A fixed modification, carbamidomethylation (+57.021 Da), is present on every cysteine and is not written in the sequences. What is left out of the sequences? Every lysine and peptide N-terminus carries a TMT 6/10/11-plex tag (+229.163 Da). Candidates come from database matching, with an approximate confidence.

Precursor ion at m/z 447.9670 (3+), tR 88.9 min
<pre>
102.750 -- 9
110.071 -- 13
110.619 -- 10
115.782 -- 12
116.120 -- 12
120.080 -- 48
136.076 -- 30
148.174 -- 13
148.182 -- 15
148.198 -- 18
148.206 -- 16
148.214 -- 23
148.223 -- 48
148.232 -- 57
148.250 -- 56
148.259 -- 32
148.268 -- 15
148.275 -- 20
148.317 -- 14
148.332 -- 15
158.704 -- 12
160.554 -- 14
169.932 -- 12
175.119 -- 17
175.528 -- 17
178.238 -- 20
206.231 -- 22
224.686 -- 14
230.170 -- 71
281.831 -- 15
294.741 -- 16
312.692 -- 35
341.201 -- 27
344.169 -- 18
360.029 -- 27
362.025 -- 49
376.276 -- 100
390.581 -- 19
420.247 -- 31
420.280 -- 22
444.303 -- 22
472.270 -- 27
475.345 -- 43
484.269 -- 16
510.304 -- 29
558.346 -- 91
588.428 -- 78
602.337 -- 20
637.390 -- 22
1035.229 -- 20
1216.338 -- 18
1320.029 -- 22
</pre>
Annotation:
whole tag: 230.17
y1: 376.28
b2: 444.30
y2: 475.35
b3: 558.35
y3: 588.43
b4-H2O: 637.39
Shortlist:
* TLNPVLVK: 95%
Chemical formula: C57[13C]8H114N12[15N]2O15 | Calculated mass: 1340.8797 Da | Intensity explained: 30% | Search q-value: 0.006 | Source protein: STAS domain-containing protein (SLC26A2, A0ABI7Z148) | Observed mass: 1340.879 Da | Residues the ladder does not order: T1-L2, P4-V5

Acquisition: organism=Felis catus. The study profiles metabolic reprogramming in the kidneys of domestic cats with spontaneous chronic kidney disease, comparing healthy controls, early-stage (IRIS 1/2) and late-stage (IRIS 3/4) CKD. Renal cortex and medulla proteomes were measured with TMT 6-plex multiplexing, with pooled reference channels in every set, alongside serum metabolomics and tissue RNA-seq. The sample: material: kidney medulla. For digestion, trypsin was used. Tandem mass spectra were obtained on Orbitrap Fusion Lumos.